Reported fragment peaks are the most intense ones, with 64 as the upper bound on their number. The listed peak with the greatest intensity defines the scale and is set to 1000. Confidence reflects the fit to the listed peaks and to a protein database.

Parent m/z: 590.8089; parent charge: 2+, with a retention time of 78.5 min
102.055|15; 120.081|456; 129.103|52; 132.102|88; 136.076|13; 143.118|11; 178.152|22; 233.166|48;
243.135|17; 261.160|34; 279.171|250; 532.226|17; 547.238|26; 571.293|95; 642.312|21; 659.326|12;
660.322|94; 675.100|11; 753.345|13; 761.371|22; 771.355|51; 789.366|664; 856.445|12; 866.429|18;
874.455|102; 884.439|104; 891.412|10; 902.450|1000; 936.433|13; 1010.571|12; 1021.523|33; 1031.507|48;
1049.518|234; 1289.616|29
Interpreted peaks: 102.06 E immonium, 120.08 F immonium, 132.10 y1, 243.14 internal-LE, 261.16 y2-H2O, 279.17 y2, 547.24 b5, 642.31 b6-H2O, 660.32 b6, 761.37 a7, 771.36 b7-H2O, 789.37 b7, 874.46 a8, 884.44 b8-H2O, 902.45 b8, 1021.52 a9, 1031.51 b9-H2O, 1049.52 b9
Interpretation: KEDSSLELFL
Match confidence: 99%
Modified residues: none | Molecular formula: C53H85N11O19 | Matched intensity: 89% | Cleavages seen: 5 of 9 | From protein: Origin recognition complex subunit 2 (ORC2, Q13416) | Protein positions: 381-390 | Taxon: Homo sapiens | Order not fixed by the main ion series: K1-S5

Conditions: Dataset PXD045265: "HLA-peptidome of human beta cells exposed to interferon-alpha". Derived from Homo sapiens. Immunopeptidomics of the human ECN90 beta-cell line, resting or exposed to interferon-alpha, to see how the cytokine changes the HLA class I peptide repertoire. Only interferon-alpha-treated runs are present in this subset, with biological replicates split into odd and even HPLC fractions. Sample details: strain: ECN90 beta-cell line; material: pancreatic beta cells; treatment: interferon-alpha; fraction: even HPLC fractions pool. No enzymatic digestion preceded the measurement of these peptides. Acquisition was done on Q Exactive HF.